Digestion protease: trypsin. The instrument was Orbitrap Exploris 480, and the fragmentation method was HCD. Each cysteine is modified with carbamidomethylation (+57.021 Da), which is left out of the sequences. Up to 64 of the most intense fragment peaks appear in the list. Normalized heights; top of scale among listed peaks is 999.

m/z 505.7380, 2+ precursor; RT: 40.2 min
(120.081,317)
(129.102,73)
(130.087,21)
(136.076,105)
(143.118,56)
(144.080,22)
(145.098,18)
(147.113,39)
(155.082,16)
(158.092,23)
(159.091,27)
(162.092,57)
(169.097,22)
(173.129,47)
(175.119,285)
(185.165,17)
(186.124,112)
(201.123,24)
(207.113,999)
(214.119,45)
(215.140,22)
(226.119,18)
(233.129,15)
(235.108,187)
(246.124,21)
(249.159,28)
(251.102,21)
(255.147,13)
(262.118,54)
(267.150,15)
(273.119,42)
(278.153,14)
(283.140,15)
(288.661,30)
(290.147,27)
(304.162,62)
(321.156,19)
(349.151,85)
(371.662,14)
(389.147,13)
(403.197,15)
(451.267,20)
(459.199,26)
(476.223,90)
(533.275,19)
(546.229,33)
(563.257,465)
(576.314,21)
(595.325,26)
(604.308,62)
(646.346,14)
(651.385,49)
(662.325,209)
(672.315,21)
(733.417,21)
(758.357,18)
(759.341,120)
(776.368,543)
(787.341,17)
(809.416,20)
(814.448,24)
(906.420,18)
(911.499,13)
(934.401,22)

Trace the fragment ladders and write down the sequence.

The neutral mass of the precursor (m/z 505.7380, 2+) is 1009.461 Da.

y fragments, read from the C-terminus, starting with one water and one proton (19.018):
y1 175.119: +156.101 = R
y2 290.147: +115.028 = D
y3 476.223: +186.076 = W
y4 563.257: +87.034 = S
y5 662.325: +99.068 = V
y6 776.368: +114.043 = N
Remainder from the last y ion to MH+: 234.10 = perhaps A + Y, or F + S, or H + P (order unknown)

b ions in order from the N-terminus, measured from a proton (1.007):
b2 235.108: +234.101 = perhaps A + Y, or F + S, or H + P (order unknown)
b3 349.151: +114.043 = N

Putting the steps together: {234.101}NVSWDR. This is not a full sequence.

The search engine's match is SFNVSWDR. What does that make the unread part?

SF weighs 234.100, for the gap of 234.101.
Total: 1009.462 Da calculated, 1009.461 Da from the precursor.

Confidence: 99%
Peak assignments:
175.119,y1
290.147,y2
476.223,y3
563.257,y4
662.325,y5
776.368,y6
235.108,b2
349.151,b3
158.092,y1-17
273.119,y2-17
459.199,y3-17
546.229,y4-17
758.357,y6-18
759.341,y6-17
207.113,a2
321.156,a3
186.124,int. NV-28
214.119,int. NV
262.118,int. FN
389.147,int. SWD
120.081,imm. F
159.091,imm. W